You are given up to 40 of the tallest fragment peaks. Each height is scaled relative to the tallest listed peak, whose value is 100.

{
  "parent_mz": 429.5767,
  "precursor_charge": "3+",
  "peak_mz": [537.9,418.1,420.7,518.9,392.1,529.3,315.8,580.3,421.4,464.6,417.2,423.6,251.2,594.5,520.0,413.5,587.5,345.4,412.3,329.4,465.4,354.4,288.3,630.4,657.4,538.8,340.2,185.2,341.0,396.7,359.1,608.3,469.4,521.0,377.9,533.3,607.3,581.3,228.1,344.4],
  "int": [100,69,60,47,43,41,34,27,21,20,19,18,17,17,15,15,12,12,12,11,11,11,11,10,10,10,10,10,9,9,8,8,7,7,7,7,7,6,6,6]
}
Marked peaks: 533.3 -> y4, 630.4 -> y5 +P, 315.8 -> y5++, 344.4 -> y6++ +G, 537.9 -> y9++ +HHL, 359.1 -> y9+++, 594.5 -> y10++ +L, 396.7 -> y10+++, 657.4 -> b6, 329.4 -> b6++, 377.9 -> b7++ +P, 417.2 -> y3-NH3, 185.2 -> a2, 423.6 -> precursor-H2O+++
Putative peptide: VLHHLGPVMQR (very strong, 99%)
Formula: C57H95N19O13S | Monoisotopic mass: 1285.7077 Da | Bonds covered: 5 of 10 | Neutral mass: 1285.708 Da | Order taken from the database: H3-L5, V8-R11

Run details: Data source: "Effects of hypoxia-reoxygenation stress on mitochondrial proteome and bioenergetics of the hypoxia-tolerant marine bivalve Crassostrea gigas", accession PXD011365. Sample species: Magallana gigas. Conditions of this sample: material: gill mitochondria; extract: phosphoprotein-enriched mitochondrial proteins. Digested with trypsin. Fragment masses are of low resolution, good to about 0.5 m/z.